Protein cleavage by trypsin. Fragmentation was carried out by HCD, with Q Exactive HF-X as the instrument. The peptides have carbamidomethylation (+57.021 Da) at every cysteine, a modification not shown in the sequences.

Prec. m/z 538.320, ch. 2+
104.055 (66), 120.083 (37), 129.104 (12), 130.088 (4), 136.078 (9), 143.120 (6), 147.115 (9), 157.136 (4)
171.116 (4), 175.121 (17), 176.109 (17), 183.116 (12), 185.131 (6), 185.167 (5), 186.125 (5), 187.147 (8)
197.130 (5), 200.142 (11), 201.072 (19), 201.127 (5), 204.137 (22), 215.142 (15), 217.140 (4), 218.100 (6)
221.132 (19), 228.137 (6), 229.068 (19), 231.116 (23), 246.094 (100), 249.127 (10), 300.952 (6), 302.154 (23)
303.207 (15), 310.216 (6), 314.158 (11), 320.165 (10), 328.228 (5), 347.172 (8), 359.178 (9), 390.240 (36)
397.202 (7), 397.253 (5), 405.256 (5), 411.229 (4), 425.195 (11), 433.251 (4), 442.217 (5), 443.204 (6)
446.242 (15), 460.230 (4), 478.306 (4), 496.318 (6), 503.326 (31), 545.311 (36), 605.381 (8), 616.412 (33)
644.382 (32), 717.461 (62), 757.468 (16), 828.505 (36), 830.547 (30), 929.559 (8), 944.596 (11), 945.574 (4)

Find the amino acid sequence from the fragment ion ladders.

The precursor appears at m/z 538.320 with charge 2+; its neutral mass is 1074.625 Da.

y series, read from the C-terminus, beginning at water plus a proton (19.018):
y1 147.115: +128.097 = K
y2 204.137: +57.022 = G
y3 303.207: +99.070 = V
y4 390.240: +87.033 = S
y5 503.326: +113.086 = L/I
y6 616.412: +113.086 = L/I
y7 717.461: +101.049 = T
y8 830.547: +113.086 = L/I
y9 944.596: +114.049 = N
MH+ - last y ion: 131.04 = M

b ions, from the N-terminus, starting at a proton (1.007):
b2 246.094: +245.087 = a gap that fits M + N (order open)
b3 359.178: +113.084 = L/I
b4 460.230: +101.052 = T

The matching sequence is MNITIISVGK, which has a calculated mass of 1074.611 Da. The steps do not tell L from I, so the letters chosen there are not shown by the ladders.

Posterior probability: 99%
Interpreted peaks:
- immonium M, 104.055
- y1-H2O+, 129.104
- y1-NH3+, 130.088
- y1+, 147.115
- internal IS-H2O, 183.116
- y2-H2O+, 186.125
- internal IT-CO, 187.147
- internal IT-H2O, 197.130
- internal NI-CO, 200.142
- internal IS, 201.127
- y2+, 204.137
- internal IT, 215.142
- a2+, 218.100
- internal NI, 228.137
- b2-NH3+, 229.068
- b2+, 246.094
- y3+, 303.207
- internal ITI-H2O, 310.216
- internal ITI, 328.228
- b3+, 359.178
- y4+, 390.240
- b4-H2O+, 442.217
- b4-NH3+, 443.204
- b4+, 460.230
- y5+, 503.326
- y6+, 616.412
- y7+, 717.461
- y8+, 830.547
- y9+, 944.596
Another precursor seems to contribute: FTALVVVGDR/2 at m/z 538.82, with y1+ 175.121, b2+ 249.127, b3+ 320.165, y3+ 347.172, b4+ 433.251, y4+ 446.242, y5+ 545.311, y6+ 644.382, y7+ 757.468, y8+ 828.505, y9+ 929.559